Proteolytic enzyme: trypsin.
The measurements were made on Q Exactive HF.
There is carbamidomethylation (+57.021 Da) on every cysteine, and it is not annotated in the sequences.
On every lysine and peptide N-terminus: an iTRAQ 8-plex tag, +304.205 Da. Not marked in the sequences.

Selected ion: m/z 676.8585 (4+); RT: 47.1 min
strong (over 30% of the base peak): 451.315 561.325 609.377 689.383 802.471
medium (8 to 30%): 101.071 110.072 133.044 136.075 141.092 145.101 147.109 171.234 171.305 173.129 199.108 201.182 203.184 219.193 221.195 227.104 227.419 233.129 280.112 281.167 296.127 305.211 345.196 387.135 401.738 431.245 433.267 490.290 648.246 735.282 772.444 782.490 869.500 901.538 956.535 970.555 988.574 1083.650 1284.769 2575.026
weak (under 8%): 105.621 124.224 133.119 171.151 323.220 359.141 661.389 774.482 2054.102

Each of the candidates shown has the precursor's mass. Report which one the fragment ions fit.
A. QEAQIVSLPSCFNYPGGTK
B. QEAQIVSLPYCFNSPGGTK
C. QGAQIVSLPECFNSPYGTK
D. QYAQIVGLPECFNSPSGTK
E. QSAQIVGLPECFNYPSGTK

Candidate C: QGAQIVSLPECFNSPYGTK.

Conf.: 99%
Interpreted peaks: b4 689.38; b5 802.47; y1 451.32; y3 609.38; b3 561.33; b2 490.29; y5 869.50; b1 433.27; int(PE) 227.10; b7-18 970.56; b6 901.54; imm. Q 101.07; y4 772.44; imm. C(cam) 133.04; int(PE-28) 199.11; b8-18 1083.65; imm. Y 136.08; b7 988.57; tag ion 305.21; y6 956.54; a4 661.39